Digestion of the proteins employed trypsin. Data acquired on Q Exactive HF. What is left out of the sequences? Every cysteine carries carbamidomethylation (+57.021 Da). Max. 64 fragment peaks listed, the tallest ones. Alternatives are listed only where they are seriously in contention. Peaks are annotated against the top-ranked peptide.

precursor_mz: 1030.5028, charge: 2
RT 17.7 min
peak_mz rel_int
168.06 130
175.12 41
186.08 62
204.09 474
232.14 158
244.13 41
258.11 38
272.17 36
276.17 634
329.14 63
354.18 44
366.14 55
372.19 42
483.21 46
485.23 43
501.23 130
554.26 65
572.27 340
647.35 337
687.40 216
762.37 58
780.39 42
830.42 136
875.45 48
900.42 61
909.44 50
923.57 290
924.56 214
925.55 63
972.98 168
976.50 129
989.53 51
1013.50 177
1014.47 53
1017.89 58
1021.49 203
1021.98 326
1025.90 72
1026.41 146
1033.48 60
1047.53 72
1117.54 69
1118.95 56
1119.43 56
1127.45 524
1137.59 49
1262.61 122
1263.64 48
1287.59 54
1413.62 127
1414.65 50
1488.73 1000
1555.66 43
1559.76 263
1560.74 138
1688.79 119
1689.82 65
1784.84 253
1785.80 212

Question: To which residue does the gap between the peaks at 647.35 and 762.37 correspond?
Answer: Delta = 115.02; match: aspartate (D) (residue mass 115.03).

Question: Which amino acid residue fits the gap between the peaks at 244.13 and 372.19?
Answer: The spacing of 128.06 matches glutamine (Q), whose residue mass is 128.06.

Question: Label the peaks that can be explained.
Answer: 175.12 -> y1; 276.17 -> y2; 647.35 -> y5; 762.37 -> y6; 875.45 -> y7; 976.50 -> y8; 1047.53 -> y9; 1262.61 -> y11; 1488.73 -> y13; 1559.76 -> y14; 780.39 -> y14^2+; 1688.79 -> y15; 972.98 -> y17^2+; 244.13 -> b2; 372.19 -> b3; 501.23 -> b4; 572.27 -> b5; 1413.62 -> b13; 1784.84 -> b16; 900.42 -> y16-NH3^2+; 354.18 -> b3-H2O; 483.21 -> b4-H2O; 554.26 -> b5-H2O; 1021.49 -> p-H2O^2+; 1021.98 -> p-NH3^2+; 258.11 -> internal QE; 329.14 -> internal QEA

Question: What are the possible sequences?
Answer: DKQEAPESQATLDKQDTR
Posterior probability: 99%
Close rivals: none in contention

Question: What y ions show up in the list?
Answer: y1, y2, y5, y6, y7, y8, y9, y11, y13, y14, y15 and y17.

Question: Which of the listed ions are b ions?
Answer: b2, b3, b4, b5, b13 and b16.

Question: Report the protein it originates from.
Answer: Obscurin (A0A7M7QAM3), residues 3359 to 3376 (other genes whose proteins hold it: 6).